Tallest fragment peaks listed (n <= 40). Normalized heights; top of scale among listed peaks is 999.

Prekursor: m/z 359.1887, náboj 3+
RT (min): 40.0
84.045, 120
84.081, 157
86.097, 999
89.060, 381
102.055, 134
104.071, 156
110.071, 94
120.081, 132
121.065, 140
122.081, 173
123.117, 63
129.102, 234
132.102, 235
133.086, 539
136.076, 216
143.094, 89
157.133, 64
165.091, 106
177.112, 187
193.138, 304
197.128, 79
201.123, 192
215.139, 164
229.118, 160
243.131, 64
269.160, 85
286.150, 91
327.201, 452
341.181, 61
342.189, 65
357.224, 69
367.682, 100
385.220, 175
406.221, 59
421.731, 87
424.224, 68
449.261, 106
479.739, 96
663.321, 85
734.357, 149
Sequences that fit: {"VELAEQHHL": 0.99}
Modifications: none | Error: -1.4 ppm | Matched intensity: 37% | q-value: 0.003 | Species: Homo sapiens | Observed mass: 1074.544 Da
Interpreted peaks:
Imm-E-H2O: 84.045
Imm-L/I: 86.097
Imm-E: 102.055
Imm-H: 110.071
y1: 132.102
a2: 201.123
b2: 229.118
y2: 269.160
y6^2+: 367.682
y3: 406.221
y7^2+: 424.224
y8-H2O^2+: 479.739
y5: 663.321
y6: 734.357

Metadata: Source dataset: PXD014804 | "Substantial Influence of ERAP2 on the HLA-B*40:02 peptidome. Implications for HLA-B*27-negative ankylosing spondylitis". Sample organism: Homo sapiens. Sample details: strain: HMy2.C1R transfected with HLA-B*40:02; material: B lymphoblastoid cells; extract: HLA class I-bound peptides (W6/32 immunoaffinity, acid elution). Measurement was carried out with no protease digestion. Fragmentation by HCD; spectra measured on Q Exactive.